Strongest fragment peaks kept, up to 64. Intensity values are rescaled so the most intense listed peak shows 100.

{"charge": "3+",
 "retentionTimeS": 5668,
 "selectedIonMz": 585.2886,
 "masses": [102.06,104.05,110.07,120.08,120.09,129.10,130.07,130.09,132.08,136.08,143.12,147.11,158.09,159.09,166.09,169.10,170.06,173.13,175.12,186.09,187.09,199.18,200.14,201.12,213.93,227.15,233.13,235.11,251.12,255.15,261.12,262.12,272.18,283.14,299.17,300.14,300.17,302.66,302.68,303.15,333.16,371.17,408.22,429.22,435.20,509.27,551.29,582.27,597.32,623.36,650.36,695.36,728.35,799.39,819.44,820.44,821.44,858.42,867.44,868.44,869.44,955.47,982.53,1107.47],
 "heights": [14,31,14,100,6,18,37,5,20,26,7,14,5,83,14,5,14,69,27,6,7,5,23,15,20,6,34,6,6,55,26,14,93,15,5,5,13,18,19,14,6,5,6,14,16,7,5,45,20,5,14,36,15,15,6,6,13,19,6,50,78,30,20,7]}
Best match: KWNPAMAPYIFMER
Chance of being right: 90%
Theoretical neutral mass: 1752.8480 Da | Explained intensity: 38% | Bond coverage: 10 of 13 | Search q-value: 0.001 | Stretches of unproven order: K1-W2, P4-A5, M12-E13
Annotation: 175.12 [y1], 435.20 [y3], 582.27 [y4], 695.36 [y5], 858.42 [y6], 955.47 [y7], 158.09 [b2^2], 429.22 [b3], 597.32 [b5], 728.35 [b6], 799.39 [b7], 283.14 [internal NPA], 300.14 [internal PAM], 371.17 [internal PAMA], 102.06 [Imm-E], 104.05 [Imm-M], 120.08 [Imm-F], 136.08 [Imm-Y], 159.09 [Imm-W]

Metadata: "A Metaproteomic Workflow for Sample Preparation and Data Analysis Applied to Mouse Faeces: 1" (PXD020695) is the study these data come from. Sample details: organism: mouse gut metagenome; material: faeces. Enzymatic digestion was performed using trypsin. Fragmentation was carried out by HCD, with Q Exactive HF as the instrument.